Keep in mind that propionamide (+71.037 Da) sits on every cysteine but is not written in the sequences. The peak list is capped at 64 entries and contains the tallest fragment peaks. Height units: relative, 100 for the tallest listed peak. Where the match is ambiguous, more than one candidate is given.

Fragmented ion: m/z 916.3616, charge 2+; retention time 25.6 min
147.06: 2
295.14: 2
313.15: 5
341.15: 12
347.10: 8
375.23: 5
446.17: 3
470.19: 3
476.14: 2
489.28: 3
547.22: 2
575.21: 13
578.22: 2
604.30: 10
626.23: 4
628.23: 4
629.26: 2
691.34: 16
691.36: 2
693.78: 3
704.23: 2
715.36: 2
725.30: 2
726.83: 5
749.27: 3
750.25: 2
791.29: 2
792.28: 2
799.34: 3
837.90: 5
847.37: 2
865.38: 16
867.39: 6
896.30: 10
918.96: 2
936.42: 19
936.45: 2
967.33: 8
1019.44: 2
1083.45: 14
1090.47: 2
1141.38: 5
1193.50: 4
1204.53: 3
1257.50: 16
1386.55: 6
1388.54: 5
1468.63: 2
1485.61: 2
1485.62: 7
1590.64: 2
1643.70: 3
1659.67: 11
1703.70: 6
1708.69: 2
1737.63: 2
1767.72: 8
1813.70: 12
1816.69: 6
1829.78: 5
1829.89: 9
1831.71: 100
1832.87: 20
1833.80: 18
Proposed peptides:
1. GDCVECM(ox)ACSDNTVR, almost certain, 99%
Modifications: oxidation on M7 | Formula: C68H114N22O29S4 | Calculated mass: 1830.7005 Da | Error: +4.5 ppm | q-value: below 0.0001 | Organism: Homo sapiens | Neutral mass: 1830.709 Da
Fragment assignments:
147.06: 2 ?
295.14: 2 ?
313.15: 5 ?
341.15: 12 ?
347.10: 8 b3
375.23: 5 y3
446.17: 3 b4
470.19: 3 ?
476.14: 2 ?
489.28: 3 y4
547.22: 2 a5
575.21: 13 b5
578.22: 2 ?
604.30: 10 y5
626.23: 4 ?
628.23: 4 ?
629.26: 2 y10++
691.34: 16 y6
691.36: 2 ?
693.78: 3 y11++
704.23: 2 ?
715.36: 2 ?
725.30: 2 ?
726.83: 5 ?
749.27: 3 b6
750.25: 2 ?
791.29: 2 ?
792.28: 2 ?
799.34: 3 ?
837.90: 5 ?
847.37: 2 y7-H2O
865.38: 16 y7
867.39: 6 ?
896.30: 10 b7
918.96: 2 ?
936.42: 19 y8
936.45: 2 ?
967.33: 8 b8
1019.44: 2 ?
1083.45: 14 y9
1090.47: 2 ?
1141.38: 5 b9
1193.50: 4 ?
1204.53: 3 ?
1257.50: 16 y10
1386.55: 6 y11
1388.54: 5 ?
1468.63: 2 ?
1485.61: 2 ?
1485.62: 7 y12
1590.64: 2 ?
1643.70: 3 ?
1659.67: 11 y13
1703.70: 6 ?
1708.69: 2 ?
1737.63: 2 ?
1767.72: 8 ?
1813.70: 12 ?
1816.69: 6 ?
1829.78: 5 ?
1829.89: 9 ?
1831.71: 100 precursor
1832.87: 20 ?
1833.80: 18 ?

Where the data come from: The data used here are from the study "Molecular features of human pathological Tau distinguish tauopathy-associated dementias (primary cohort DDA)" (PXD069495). This sample is of Homo sapiens origin. Sample conditions: material: cerebral cortex; clinical group: chronic traumatic encephalopathy; extract: sarkosyl-insoluble fraction. Digestion was done with trypsin. Which instrument? timsTOF Pro.